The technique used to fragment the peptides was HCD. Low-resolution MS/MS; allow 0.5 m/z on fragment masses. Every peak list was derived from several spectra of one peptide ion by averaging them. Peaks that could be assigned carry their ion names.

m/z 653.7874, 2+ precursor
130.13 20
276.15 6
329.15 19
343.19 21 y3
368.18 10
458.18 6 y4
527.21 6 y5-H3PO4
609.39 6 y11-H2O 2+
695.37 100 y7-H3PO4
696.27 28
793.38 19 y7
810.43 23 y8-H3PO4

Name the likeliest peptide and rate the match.
ADVLDPAS[Phospho]DAPR [0.99]